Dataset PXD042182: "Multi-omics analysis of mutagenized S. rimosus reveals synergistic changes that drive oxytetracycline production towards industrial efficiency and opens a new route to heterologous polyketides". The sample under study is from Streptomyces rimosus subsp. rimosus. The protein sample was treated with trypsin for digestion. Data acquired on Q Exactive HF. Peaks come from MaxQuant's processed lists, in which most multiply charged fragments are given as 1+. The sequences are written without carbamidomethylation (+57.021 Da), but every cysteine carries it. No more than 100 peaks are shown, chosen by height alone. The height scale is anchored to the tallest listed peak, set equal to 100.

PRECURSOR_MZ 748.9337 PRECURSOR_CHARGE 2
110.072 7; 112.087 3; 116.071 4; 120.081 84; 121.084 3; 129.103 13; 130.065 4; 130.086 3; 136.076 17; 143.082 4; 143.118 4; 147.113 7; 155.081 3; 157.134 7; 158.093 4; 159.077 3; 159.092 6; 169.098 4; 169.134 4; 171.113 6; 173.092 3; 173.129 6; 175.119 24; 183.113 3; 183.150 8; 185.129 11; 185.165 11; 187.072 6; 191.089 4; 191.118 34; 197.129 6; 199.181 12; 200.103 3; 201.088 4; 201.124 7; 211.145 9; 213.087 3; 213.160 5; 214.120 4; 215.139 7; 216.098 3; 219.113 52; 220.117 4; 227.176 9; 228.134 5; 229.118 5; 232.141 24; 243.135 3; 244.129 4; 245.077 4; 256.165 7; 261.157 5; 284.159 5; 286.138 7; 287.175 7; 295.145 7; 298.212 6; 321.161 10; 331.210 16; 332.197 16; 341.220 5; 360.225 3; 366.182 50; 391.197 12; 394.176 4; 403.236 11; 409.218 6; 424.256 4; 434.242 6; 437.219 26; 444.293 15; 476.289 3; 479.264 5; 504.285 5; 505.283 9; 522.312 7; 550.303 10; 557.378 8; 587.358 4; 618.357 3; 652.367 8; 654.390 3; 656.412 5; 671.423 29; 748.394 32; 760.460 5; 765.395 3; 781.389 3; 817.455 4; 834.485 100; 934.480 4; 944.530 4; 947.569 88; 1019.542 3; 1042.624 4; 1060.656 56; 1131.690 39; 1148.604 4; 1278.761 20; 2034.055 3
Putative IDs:
#1 AFFALLYNLLVGR (very high)
Formula: C74H113N17O16
Theoretical neutral mass: 1495.8551 Da
Precursor error: -1.5 ppm
Ion assignments: Imm-R-NH3 = 112.087, Imm-F = 120.081, Imm-F+i = 121.084, Imm-Y = 136.076, int AL-CO = 157.134, y1-NH3 = 158.093, y1 = 175.119, int AL = 185.129, int LV-CO = 185.165, a2 = 191.118, int LL-CO = 199.181, int LV = 213.160, b2 = 219.113, b2+i = 220.117, int LL = 227.176, int NL = 228.134, y2 = 232.141, int FF = 295.145, int ALL = 298.212, y3 = 331.210, int FAL = 332.197, int NLL = 341.220, b3 = 366.182, int LYN = 391.197, b4 = 437.219, y4 = 444.293, int FFAL = 479.264, int LLYN = 504.285, y9-NH3^2 = 522.312, b5 = 550.303, y5 = 557.378, y6-NH3 = 654.390, y6 = 671.423, y7-NH3 = 817.455, y7 = 834.485, y8 = 947.569, y9 = 1060.656, y10 = 1131.690, y11 = 1278.761